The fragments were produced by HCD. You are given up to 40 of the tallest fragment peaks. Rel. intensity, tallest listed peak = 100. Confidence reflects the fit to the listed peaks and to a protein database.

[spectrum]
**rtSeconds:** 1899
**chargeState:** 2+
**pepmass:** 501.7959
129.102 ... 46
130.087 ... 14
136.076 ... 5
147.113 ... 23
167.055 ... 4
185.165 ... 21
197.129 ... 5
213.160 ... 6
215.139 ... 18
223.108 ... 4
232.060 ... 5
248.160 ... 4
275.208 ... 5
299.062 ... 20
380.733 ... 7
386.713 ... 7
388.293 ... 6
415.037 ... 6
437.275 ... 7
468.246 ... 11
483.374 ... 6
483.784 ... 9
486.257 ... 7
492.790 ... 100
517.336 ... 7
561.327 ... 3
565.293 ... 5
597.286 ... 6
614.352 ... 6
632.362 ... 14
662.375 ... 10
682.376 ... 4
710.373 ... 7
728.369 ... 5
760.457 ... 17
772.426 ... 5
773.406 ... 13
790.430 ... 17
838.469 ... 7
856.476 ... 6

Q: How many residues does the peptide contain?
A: 8 residues.

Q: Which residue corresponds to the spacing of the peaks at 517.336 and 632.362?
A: Gap of 115.026 observed, consistent with residue mass 115.027 for aspartate (D).

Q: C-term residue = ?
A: Lysine, K.

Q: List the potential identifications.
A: EIKDQ(+0.98)LKK
Est. probability: 99%

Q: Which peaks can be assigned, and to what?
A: y(1) at 147.113 | y(2) at 275.208 | y(3) at 388.293 | y(4) at 517.336 | y(5) at 632.362 | y(6) at 760.457 | y(6)^2 at 380.733 | y(7)^2 at 437.275 | b(4) at 486.257 | b(7) at 856.476 | y(1)-18 at 129.102 | y(1)-17 at 130.087 | y(5)-18 at 614.352 | b(4)-18 at 468.246 | b(5)-18 at 597.286 | b(6)-18 at 710.373 | b(7)-18 at 838.469 | a(2) at 215.139 | precursor-18^2 at 492.790

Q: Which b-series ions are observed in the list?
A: b4 and b7.

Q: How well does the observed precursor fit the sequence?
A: The error is +1.5 ppm relative to the theoretical m/z of 501.7951.

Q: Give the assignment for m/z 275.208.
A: m/z 275.208 is labelled y(2), which refers to the last 2 residues (KK), charge 1+.